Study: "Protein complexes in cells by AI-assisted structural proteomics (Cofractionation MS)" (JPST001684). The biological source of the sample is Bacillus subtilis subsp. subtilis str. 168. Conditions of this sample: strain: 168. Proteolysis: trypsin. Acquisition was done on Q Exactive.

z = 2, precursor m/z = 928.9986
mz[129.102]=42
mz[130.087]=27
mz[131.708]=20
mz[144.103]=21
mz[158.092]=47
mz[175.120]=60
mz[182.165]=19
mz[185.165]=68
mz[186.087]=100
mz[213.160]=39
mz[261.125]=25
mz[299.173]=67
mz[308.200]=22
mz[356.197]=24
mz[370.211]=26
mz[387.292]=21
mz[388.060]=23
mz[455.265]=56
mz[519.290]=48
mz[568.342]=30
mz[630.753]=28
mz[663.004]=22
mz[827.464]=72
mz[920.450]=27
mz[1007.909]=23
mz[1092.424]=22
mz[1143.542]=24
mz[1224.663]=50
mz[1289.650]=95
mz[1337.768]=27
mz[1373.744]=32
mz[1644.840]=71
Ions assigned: 920.450 y7, 1289.650 y10, 1644.840 y13, 213.160 b2, 455.265 b4, 568.342 b5, 129.102 y1-H2O, 130.087 y1-NH3, 185.165 a2, 370.211 int(IQQ)
Candidate: VIQNIQQIVREEMEK
Confidence: 90%
Calculated mass: 1855.9826 Da | Precursor mass error: +0.0 ppm | Share of listed intensity explained: 38% | Bond coverage: 4 of 14 | From protein: Proline--tRNA ligase (proS, O31755) | Position in protein: 49-63 | Residues whose order the peaks leave open: V1-I2, Q3-N4, Q6-I8, V9-K15